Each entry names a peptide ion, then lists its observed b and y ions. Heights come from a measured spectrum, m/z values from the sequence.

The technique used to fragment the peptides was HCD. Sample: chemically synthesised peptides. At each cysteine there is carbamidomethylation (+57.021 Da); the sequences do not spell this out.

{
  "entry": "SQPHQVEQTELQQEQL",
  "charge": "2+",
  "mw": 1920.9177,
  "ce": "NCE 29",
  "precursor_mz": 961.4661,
  "peaks": [[132.102,110,"y1+"],[216.098,340,"b2+"],[260.160,589,"y2+"],[389.203,190,"y3+"],[450.210,200,"b4+"],[467.723,40,"b8++"],[517.262,300,"y4+"],[518.246,110,"b9++"],[578.268,519,"b5+"],[582.768,420,"b10++"],[639.310,190,"b11++"],[645.320,190,"y5+"],[677.337,689,"b6+"],[703.339,240,"b12++"],[767.368,300,"b13++"],[805.394,30,"y13++"],[806.379,470,"b7+"],[831.890,280,"b14++"],[853.921,90,"y14++"],[895.919,60,"b15++"],[934.438,549,"b8+"],[1035.485,340,"b9+"],[1164.528,949,"b10+"],[1277.612,999,"b11+"],[1405.671,759,"b12+"],[1533.729,310,"b13+"],[1662.772,250,"b14+"],[1706.834,40,"y14+"]]
}

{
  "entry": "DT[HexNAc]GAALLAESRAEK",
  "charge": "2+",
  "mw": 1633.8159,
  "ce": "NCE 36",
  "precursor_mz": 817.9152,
  "peaks": [[147.113,80,"y1+"],[276.155,20,"y2+"],[347.193,50,"y3+"],[452.248,50,"y8++"],[503.294,60,"y4+"],[508.790,50,"y9++"],[544.309,90,"y10++"],[579.828,50,"y11++"],[590.326,559,"y5+"],[608.338,80,"y12++"],[719.368,310,"y6+"],[790.405,999,"y7+"],[903.489,999,"y8+"],[1016.573,589,"y9+"],[1087.611,410,"y10+"],[1158.648,80,"y11+"],[1215.669,170,"y12+"]]
}

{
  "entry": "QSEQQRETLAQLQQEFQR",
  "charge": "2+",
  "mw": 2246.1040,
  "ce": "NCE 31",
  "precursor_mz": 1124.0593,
  "peaks": [[175.119,999,"y1+"],[303.178,190,"y2+"],[345.140,160,"b3+"],[450.246,769,"y3+"],[473.199,150,"b4+"],[579.289,190,"y4+"],[707.347,380,"y5+"],[757.359,180,"b6+"],[823.934,140,"y13++"],[835.406,370,"y6+"],[886.401,280,"b7+"],[887.963,220,"y14++"],[948.490,440,"y7+"],[951.993,809,"y15++"],[987.449,190,"b8+"],[1016.514,190,"y16++"],[1076.548,410,"y8+"],[1100.533,310,"b9+"],[1147.585,669,"y9+"],[1171.570,340,"b10+"],[1260.670,270,"y10+"],[1299.629,190,"b11+"],[1361.717,410,"y11+"],[1412.713,200,"b12+"],[1490.760,450,"y12+"],[1540.771,260,"b13+"],[1797.873,190,"b15+"]]
}

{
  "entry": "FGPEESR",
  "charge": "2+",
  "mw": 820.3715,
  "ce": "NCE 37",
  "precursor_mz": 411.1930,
  "peaks": [[175.119,290,"y1+"],[205.097,110,"b2+"],[262.151,619,"y2+"],[309.148,509,"y5++"],[337.659,30,"y6++"],[391.194,500,"y3+"],[520.236,999,"y4+"],[617.289,400,"y5+"],[674.310,699,"y6+"]]
}

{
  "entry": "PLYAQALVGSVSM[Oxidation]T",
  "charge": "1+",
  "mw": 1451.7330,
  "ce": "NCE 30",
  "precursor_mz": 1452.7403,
  "peaks": [[211.144,170,"b2+"],[267.101,30,"y2+"],[354.133,80,"y3+"],[374.207,330,"b3+"],[445.245,330,"b4+"],[453.201,20,"y4+"],[540.233,10,"y5+"],[573.303,480,"b5+"],[597.255,50,"y6+"],[644.340,999,"b6+"],[696.323,70,"y7+"],[757.424,779,"b7+"],[809.407,50,"y8+"],[856.493,370,"b8+"],[880.444,20,"y9+"],[913.514,100,"b9+"],[1000.546,60,"b10+"],[1099.615,10,"b11+"],[1186.647,20,"b12+"]]
}

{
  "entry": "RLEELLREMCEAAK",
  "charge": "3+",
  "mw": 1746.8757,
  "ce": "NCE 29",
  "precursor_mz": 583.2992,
  "peaks": [[147.113,230,"y1+"],[218.150,130,"y2+"],[289.187,140,"y3+"],[455.777,20,"b7++"],[528.278,70,"b4+"],[585.819,110,"b9++"],[610.810,90,"y10++"],[641.362,50,"b5+"],[665.834,110,"b10++"],[675.331,60,"y11++"],[709.301,20,"y6+"],[730.355,669,"b11++"],[765.874,759,"b12++"],[801.392,999,"b13++"],[838.343,50,"y7+"]]
}

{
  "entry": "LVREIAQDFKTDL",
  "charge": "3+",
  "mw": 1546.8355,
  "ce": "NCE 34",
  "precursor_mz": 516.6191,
  "peaks": [[132.102,210,"y1+"],[213.160,100,"b2+"],[247.129,100,"y2+"],[249.655,90,"b4++"],[306.197,70,"b5++"],[341.716,90,"b6++"],[348.177,70,"y3+"],[369.261,120,"b3+"],[405.745,20,"b7++"],[463.259,50,"b8++"],[476.271,390,"y4+"],[498.303,639,"b4+"],[611.388,949,"b5+"],[623.340,360,"y5+"],[651.364,70,"b11++"],[668.349,80,"y11++"],[682.425,999,"b6+"],[708.878,150,"b12++"],[717.883,80,"y12++"],[738.367,360,"y6+"],[810.483,80,"b7+"],[866.425,80,"y7+"],[925.510,220,"b8+"],[937.463,50,"y8+"],[1072.579,60,"b9+"]]
}

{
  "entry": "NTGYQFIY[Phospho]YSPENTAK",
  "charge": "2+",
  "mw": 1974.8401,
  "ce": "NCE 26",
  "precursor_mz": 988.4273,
  "peaks": [[147.113,120,"y1+"],[216.098,240,"b2+"],[218.150,50,"y2+"],[273.119,260,"b3+"],[319.198,40,"y3+"],[436.183,160,"b4+"],[564.241,130,"b5+"],[633.276,30,"y10++"],[659.336,490,"y6+"],[706.810,40,"y11++"],[711.310,180,"b6+"],[746.368,330,"y7+"],[770.840,60,"y12++"],[824.394,140,"b7+"],[852.371,60,"y13++"],[909.431,420,"y8+"],[931.406,40,"y15++"],[1152.461,999,"y9+"],[1265.545,549,"y10+"],[1317.519,50,"b10+"],[1412.613,749,"y11+"]]
}